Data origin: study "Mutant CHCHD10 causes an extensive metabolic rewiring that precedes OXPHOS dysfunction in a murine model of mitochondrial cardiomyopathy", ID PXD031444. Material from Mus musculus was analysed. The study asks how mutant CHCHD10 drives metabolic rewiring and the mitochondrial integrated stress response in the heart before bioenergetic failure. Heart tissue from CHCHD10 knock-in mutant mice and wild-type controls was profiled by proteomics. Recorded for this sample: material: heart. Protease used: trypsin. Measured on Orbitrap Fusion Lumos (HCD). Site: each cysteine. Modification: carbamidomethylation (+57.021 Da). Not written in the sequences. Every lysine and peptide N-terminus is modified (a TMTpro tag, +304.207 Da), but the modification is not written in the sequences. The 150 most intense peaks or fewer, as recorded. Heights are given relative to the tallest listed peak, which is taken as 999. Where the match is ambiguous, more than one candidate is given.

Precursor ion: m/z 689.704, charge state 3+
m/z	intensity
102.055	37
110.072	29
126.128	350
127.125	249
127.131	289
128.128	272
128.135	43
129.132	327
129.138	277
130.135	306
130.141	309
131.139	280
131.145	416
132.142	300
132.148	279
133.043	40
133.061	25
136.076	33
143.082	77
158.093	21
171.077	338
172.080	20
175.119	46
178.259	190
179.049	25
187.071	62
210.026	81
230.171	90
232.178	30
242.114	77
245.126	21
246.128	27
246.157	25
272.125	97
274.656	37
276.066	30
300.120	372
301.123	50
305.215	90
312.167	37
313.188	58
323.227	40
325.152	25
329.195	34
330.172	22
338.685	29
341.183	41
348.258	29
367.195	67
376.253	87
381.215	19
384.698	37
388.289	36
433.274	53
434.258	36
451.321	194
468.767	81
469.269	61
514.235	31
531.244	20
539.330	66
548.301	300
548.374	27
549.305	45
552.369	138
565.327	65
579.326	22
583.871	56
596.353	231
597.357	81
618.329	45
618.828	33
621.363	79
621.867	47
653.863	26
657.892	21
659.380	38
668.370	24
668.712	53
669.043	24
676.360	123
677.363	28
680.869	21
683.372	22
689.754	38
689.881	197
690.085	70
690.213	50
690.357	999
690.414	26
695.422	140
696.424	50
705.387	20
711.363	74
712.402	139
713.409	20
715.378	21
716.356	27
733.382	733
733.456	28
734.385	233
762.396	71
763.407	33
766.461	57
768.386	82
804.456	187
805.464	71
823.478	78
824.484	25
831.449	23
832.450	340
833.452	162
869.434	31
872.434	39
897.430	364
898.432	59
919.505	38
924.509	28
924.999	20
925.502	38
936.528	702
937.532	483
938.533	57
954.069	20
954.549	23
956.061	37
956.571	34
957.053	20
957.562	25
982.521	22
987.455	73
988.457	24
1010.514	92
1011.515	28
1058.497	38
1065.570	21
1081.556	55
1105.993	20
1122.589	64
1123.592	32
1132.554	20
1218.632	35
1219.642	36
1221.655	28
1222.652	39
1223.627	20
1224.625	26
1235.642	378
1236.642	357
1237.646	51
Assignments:
mz,ion
175.12,y1 +R
329.20,y3 +GP
539.33,y5 +PL
596.35,y6 +G
695.42,y7 +V
766.46,y8 +A
823.48,y9 +G
936.53,y10 +P(+15.99)
468.77,y10²⁺
1065.57,y11 +E
1122.59,y12 +G
1235.64,y13 +P(+15.99)
618.33,y13²⁺
376.25,b1 +A
433.27,b2 +G
548.30,b3 +D
676.36,b4 +Q
733.38,b5 +G
832.45,b6 +V
158.09,y1-NH3
312.17,y3-NH3
579.33,y6-NH3
919.51,y10-NH3
715.38,b5-H2O
716.36,b5-NH3
348.26,a1
705.39,a5
804.46,a6
143.08,P(+15.99)G-CO internal
171.08,P(+15.99)G internal
187.07,GE internal
242.11,P(+15.99)GA internal
300.12,P(+15.99)GE internal
341.18,P(+15.99)GAV internal
102.06,imm. E
305.22,intact tag
126.13,reporter
127.13,reporter
127.13,reporter
128.13,reporter
128.14,reporter
129.13,reporter
129.14,reporter
130.14,reporter
130.14,reporter
131.14,reporter
131.15,reporter
132.14,reporter
132.15,reporter
172.08,P(+15.99)G internal iso1
301.12,P(+15.99)GE internal iso1
469.27,y10²⁺ iso1
549.31,b3 iso1
597.36,y6 iso1
618.83,y13²⁺ iso1
677.36,b4 iso1
696.42,y7 iso1
734.39,b5 iso1
805.46,a6 iso1
824.48,y9 iso1
833.45,b6 iso1
937.53,y10 iso1
938.53,y10 iso2
1123.59,y12 iso1
1236.64,y13 iso1
1237.65,y13 iso2
Plausible peptides:
1. AGDQGVP(+15.99)GEP(+15.99)GAVGPLGPR (fairly high, 90%)
Mods: oxidation on P7 and oxidation on P10 | Elemental formula: C82[13C]7H144N24[15N]2O30 | Matched intensity: 67% | Neutral mass: 2066.090 Da | Residues the ladder does not order: P15-L16, G17-P18